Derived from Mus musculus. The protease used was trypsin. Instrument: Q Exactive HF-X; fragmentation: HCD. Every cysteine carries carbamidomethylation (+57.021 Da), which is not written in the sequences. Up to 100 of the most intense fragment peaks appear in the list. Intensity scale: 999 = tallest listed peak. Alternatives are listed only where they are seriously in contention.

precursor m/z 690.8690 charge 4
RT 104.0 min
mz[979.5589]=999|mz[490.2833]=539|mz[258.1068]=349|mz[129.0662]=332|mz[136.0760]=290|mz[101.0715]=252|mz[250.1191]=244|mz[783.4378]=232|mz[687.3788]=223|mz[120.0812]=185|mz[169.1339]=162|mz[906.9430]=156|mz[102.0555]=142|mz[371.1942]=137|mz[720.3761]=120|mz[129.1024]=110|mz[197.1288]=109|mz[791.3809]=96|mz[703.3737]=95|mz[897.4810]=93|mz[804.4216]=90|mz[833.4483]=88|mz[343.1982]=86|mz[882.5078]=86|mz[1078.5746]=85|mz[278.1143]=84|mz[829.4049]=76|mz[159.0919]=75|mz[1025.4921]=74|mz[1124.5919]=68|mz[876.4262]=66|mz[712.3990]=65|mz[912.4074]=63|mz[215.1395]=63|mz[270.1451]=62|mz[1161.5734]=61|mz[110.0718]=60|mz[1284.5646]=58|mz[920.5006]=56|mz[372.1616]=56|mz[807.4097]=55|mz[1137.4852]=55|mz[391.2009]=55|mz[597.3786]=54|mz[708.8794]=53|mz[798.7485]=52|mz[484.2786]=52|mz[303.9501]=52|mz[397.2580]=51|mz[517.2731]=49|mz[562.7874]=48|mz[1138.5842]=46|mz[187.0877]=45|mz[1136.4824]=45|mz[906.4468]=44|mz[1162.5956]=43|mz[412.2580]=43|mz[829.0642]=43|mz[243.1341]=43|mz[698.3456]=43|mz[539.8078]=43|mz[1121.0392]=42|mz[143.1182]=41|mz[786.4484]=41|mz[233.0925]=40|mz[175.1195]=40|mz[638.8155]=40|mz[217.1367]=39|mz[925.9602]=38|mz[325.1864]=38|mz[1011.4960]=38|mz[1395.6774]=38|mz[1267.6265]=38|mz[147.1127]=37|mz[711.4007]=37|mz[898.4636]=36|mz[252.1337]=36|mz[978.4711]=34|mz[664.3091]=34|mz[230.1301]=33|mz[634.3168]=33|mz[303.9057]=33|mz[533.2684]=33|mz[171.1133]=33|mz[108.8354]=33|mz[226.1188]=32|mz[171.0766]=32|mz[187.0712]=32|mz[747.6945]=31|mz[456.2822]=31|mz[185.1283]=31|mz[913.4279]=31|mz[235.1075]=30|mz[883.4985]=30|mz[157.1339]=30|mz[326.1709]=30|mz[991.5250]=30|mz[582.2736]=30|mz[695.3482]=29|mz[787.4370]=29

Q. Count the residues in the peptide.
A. The peptide is 26 residues long.

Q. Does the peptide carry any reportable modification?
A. No, none to report.

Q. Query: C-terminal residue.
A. Lysine (K).

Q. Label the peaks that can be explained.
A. a2 at 101.0715, imm. E at 102.0555, imm. H at 110.0718, imm. F at 120.0812, b2 at 129.0662, y1-H2O at 129.1024, imm. Y at 136.0760, int AV-CO at 143.1182, y1 at 147.1127, int LA-CO at 157.1339, int VP-CO at 169.1339, int AV at 171.1133, int LA at 185.1283, int AD at 187.0712, int VP at 197.1288, int EI-CO at 215.1395, int YA at 235.1075, int EI at 243.1341, b3 at 258.1068, a4 at 343.1982, b4 at 371.1942, int FKD at 391.2009, y3 at 397.2580, a5 at 456.2822, b5 at 484.2786, y9++ at 490.2833, y5 at 597.3786, b13++ at 698.3456, y6 at 712.3990, y7 at 783.4378, y8 at 882.5078, y9 at 979.5589, b11 at 1161.5734, b13 at 1395.6774

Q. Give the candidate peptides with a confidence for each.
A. GAEILADTFKDYAVSTVPVADSLHLK
Probability correct: 99%

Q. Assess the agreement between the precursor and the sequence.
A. With a calculated m/z of 690.8668, the error comes to +3.2 ppm.

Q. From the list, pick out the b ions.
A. b2, b3, b4, b5, b11 and b13.